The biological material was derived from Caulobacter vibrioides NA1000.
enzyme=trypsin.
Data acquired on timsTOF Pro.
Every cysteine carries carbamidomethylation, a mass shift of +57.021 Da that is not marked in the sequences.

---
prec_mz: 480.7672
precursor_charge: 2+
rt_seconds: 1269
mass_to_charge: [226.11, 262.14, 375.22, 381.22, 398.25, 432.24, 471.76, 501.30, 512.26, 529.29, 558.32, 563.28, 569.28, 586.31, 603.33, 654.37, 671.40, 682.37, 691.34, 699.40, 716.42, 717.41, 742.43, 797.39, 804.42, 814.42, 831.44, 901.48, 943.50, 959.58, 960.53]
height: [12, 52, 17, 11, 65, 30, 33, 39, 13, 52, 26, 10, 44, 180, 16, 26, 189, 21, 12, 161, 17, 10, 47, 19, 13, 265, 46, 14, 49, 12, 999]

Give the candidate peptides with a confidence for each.
RLQMGLDK
Match confidence: almost certain, 99%
Competing matches: none in contention

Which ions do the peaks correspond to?
960.53 parent | 814.42 b7 | 671.40 a6 | 586.31 b5 | 699.40 b6 | 398.25 b3 | 529.29 b4 | 262.14 y2 | 569.28 b5-17 | 501.30 a4 | 471.76 parent-18(2+) | 432.24 y4 | 558.32 a5 | 682.37 b6-17 | 797.39 b7-17 | 375.22 y3 | 804.42 y7 | 512.26 b4-17 | 691.34 y6 | 381.22 b3-17 | 563.28 y5

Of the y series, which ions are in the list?
y2, y3, y4, y5, y6 and y7.

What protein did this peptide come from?
Enolase (eno, B8GW68), residues 321 to 328.

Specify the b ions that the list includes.
b3, b4, b5, b6 and b7.

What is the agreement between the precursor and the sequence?
The computed m/z is 480.7684; the error is therefore -2.5 ppm.